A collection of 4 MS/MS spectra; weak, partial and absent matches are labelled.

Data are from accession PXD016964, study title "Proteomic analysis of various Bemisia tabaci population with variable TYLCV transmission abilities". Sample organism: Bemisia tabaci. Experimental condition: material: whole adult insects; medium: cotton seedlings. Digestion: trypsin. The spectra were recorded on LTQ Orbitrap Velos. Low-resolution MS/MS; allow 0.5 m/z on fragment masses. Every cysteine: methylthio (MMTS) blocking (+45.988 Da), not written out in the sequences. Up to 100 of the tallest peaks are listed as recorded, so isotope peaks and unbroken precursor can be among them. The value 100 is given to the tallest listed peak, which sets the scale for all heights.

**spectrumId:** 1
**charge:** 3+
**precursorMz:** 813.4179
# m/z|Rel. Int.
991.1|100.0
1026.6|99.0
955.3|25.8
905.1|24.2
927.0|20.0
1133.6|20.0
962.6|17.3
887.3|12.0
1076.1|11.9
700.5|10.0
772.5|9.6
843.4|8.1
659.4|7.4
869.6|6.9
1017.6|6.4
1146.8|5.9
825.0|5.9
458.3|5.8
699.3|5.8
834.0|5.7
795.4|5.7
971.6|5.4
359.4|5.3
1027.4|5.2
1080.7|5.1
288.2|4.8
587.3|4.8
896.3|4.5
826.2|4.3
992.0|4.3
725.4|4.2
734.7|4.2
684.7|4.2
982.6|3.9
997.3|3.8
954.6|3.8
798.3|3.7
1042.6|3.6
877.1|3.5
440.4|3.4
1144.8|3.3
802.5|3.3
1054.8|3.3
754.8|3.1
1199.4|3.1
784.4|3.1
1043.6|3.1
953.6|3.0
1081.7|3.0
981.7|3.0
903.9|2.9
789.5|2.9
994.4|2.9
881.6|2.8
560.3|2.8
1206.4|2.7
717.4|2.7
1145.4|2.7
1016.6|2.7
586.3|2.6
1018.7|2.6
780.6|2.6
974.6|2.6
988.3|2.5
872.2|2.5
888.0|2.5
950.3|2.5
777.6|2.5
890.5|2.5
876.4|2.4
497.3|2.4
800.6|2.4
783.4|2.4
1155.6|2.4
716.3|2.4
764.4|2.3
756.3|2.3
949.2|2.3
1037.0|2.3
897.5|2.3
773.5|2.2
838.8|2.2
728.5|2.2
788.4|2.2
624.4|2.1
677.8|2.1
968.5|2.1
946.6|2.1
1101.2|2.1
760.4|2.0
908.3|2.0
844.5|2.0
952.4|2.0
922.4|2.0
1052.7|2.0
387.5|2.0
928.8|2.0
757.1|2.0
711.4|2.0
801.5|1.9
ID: no reliable match

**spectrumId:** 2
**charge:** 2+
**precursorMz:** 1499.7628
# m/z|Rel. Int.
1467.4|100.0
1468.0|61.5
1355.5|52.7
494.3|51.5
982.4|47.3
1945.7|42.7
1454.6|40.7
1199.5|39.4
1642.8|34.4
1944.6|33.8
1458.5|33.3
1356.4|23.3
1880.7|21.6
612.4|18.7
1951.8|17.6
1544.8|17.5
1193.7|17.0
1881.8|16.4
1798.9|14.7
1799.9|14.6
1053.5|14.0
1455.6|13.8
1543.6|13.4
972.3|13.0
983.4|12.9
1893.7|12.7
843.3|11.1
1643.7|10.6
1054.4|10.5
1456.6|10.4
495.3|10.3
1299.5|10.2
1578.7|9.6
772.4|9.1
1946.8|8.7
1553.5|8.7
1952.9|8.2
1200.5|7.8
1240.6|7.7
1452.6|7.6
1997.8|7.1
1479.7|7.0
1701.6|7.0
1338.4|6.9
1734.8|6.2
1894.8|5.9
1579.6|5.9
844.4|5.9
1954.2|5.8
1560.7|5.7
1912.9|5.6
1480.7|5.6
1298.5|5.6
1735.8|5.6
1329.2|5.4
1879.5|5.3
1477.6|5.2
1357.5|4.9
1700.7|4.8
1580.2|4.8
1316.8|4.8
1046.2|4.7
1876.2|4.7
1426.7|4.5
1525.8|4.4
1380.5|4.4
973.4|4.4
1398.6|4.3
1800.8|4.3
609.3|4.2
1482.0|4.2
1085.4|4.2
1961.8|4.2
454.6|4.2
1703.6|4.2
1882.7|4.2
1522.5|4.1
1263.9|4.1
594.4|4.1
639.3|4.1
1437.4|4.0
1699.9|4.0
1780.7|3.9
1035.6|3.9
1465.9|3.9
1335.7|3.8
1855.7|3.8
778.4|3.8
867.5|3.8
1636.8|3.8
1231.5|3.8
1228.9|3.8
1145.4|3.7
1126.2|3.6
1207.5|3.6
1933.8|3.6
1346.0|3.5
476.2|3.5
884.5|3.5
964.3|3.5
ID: KVIISAPSADAPM(ox)FVVGVNLEAYDPSYK picked at isotope +1
Confidence: 99%
Fragment assignments:
| m/z | ion |
|---|---|
| 1355.5 | y12 |
| 494.3 | y4 |
| 982.4 | b10 |
| 1454.6 | y13 |
| 1199.5 | y10 |
| 1642.8 | b16 |
| 1356.4 | y12 isotope |
| 612.4 | b6 |
| 1193.7 | y22++ |
| 1798.9 | b18 |
| 1799.9 | b18 isotope |
| 1053.5 | b11 |
| 1455.6 | y13 isotope |
| 1543.6 | b15 |
| 972.3 | y8 |
| 983.4 | b10 isotope |
| 843.3 | y7 |
| 1643.7 | b16 isotope |
| 1054.4 | b11 isotope |
| 495.3 | y4 isotope |
| 772.4 | y6 or b15++ |
| 1553.5 | y14 |
| 1200.5 | y10 isotope |
| 1338.4 | y12-NH3 |
| 844.4 | y7 isotope |
| 1912.9 | b19 |
| 1298.5 | y11 |
| 1329.2 | y25++ |
| 1700.7 | y15 |
| 1525.8 | b15-H2O |
| 973.4 | y8 isotope |
| 609.3 | y5 |
| 1085.4 | y9 |
| 594.4 | b6-H2O |
| 1699.9 | b17 |
| 1035.6 | b11-H2O |
| 778.4 | b8-H2O |
| 867.5 | b9 |
| 476.2 | y4-H2O |

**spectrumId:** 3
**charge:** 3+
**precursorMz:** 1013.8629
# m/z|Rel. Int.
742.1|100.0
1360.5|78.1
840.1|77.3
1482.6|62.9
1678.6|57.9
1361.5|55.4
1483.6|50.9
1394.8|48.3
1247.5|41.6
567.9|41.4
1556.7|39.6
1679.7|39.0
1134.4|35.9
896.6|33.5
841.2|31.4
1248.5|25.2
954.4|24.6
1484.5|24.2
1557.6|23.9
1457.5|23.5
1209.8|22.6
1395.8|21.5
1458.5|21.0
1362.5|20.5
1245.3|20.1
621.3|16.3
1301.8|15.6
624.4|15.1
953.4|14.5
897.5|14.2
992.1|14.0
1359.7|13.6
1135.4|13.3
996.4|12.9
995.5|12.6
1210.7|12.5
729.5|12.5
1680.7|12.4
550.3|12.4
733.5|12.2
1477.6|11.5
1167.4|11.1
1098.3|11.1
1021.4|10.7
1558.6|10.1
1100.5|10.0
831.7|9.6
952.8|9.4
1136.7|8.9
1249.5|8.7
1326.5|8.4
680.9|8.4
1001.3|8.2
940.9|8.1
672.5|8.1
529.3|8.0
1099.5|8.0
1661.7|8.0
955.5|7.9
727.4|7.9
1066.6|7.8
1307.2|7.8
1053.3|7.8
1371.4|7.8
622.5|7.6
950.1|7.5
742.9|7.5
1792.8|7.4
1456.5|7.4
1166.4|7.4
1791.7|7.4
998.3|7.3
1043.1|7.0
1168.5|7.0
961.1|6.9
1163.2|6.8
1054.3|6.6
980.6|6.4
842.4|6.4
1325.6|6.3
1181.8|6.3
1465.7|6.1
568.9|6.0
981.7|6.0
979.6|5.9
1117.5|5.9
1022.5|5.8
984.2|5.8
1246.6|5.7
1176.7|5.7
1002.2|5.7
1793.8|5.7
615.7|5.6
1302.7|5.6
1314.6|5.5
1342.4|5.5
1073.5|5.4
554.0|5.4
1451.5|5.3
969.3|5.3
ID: HIADLAGNDNIILPVPAFNVINGGSHAGNK picked at isotope +1
Confidence: 85%
Fragment assignments:
| m/z | ion |
|---|---|
| 742.1 | y15++ |
| 1360.5 | b13 |
| 840.1 | y17++ |
| 1482.6 | y15 |
| 1678.6 | y17 |
| 1361.5 | b13 isotope |
| 1483.6 | y15 isotope |
| 1394.8 | y28++ |
| 1247.5 | b12 |
| 567.9 | b11++ |
| 1556.7 | b15 |
| 1679.7 | y17 isotope |
| 1134.4 | b11 |
| 896.6 | y18++ |
| 841.2 | y9 |
| 1248.5 | b12 isotope |
| 954.4 | y10 |
| 1557.6 | b15 isotope |
| 1457.5 | b14 |
| 1209.8 | y24++ |
| 1458.5 | b14 isotope |
| 1245.3 | y25++ |
| 621.3 | b6 |
| 1301.8 | y26++ |
| 624.4 | b12++ |
| 953.4 | y19++ |
| 1359.7 | y27++ |
| 1135.4 | b11 isotope |
| 729.5 | b14++ |
| 550.3 | b5 |
| 1167.4 | y12 |
| 1021.4 | b10 |
| 680.9 | b13++ |
| 1661.7 | y17-NH3 |
| 955.5 | y10 isotope |
| 1066.6 | y21++ |
| 1053.3 | y11 |
| 622.5 | b6 isotope |
| 1792.8 | y18 isotope |
| 1791.7 | y18 |
| 1043.1 | b20++ |
| 1168.5 | y12 isotope |
| 1054.3 | y11 isotope |
| 842.4 | y9 isotope |
| 1325.6 | b26++ |
| 1022.5 | b10 isotope |

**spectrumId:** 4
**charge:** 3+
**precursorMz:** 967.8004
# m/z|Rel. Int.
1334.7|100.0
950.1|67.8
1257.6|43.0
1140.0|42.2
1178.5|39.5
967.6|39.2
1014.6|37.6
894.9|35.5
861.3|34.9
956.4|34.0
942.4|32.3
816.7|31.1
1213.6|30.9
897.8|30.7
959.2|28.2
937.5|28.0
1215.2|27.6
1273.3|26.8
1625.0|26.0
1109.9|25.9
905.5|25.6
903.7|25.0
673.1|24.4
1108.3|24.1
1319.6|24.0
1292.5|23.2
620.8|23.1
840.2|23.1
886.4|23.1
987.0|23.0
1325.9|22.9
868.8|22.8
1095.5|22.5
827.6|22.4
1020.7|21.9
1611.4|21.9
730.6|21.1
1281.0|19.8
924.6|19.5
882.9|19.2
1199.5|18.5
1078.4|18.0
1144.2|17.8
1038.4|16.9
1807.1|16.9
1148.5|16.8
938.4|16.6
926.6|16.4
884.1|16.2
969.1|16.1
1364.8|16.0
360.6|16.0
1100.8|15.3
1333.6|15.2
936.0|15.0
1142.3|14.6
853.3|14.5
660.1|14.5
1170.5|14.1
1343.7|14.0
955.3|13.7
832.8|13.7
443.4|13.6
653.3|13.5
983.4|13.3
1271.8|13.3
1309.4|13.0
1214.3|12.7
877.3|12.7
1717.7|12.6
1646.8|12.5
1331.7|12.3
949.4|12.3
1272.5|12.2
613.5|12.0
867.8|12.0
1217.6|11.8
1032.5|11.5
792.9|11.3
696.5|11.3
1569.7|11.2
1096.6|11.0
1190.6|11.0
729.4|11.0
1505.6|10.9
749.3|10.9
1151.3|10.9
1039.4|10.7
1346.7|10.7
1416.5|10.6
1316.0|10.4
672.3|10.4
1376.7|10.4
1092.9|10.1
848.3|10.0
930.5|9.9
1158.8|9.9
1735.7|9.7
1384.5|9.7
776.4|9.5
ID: N(deam)MITGTSQADCAVLIVAAGTGEFEAGISK
Confidence: 65%
Not ruled out: NMITGTSQ(deam)ADCAVLIVAAGTGEFEAGISK, probability 15%
The doubt is over which residue is modified.
Fragment assignments, assuming the first:
| m/z | ion |
|---|---|
| 1334.7 | b27++ |
| 894.9 | b18-H2O++ |
| 937.5 | y9 |
| 905.5 | b9 |
| 868.8 | b17++ |
| 1095.5 | y11 |
| 1038.4 | y10 |
| 938.4 | y9 isotope |
| 1142.3 | y23++ |
| 832.8 | b16++ |
| 983.4 | b20++ |
| 1271.8 | y26++ |
| 1214.3 | b24++ |
| 1096.6 | y11 isotope |
| 1039.4 | y10 isotope |
| 1735.7 | b17 |